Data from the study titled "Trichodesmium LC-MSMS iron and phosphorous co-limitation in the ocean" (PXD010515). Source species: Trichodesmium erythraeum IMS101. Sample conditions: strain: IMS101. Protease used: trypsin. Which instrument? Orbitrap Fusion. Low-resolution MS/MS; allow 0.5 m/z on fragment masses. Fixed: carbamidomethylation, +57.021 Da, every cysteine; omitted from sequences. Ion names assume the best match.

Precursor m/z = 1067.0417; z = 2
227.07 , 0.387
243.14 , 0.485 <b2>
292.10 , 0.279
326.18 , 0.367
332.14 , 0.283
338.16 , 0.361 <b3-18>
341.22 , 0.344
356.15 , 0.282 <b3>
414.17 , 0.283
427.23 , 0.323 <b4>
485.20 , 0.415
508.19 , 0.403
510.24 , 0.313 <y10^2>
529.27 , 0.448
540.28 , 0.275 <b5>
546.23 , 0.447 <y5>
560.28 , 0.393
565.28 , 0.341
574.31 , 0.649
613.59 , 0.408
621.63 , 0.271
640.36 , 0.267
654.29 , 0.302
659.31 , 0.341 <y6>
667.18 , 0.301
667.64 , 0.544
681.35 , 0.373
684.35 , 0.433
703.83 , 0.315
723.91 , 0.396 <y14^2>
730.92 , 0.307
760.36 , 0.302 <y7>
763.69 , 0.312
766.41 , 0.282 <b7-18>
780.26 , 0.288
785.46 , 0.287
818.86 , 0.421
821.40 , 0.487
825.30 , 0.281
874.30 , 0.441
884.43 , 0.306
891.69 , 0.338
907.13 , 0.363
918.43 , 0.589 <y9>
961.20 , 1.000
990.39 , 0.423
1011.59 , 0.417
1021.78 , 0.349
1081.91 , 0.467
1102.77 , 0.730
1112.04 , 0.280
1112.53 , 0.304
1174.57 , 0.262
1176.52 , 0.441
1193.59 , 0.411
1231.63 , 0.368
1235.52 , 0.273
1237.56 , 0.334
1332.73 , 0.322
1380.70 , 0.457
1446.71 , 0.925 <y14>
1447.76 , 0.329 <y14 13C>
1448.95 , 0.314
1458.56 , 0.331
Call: ELIALM(ox)PTDNTGTTISTNPK (confidence 0.99)
Molecular formula: C90H153N23O34S
Calculated monoisotopic mass: 2132.0671 Da
Precursor mass error: +0.8 ppm
Intensity explained: 23%
Precursor neutral mass: 2132.069 Da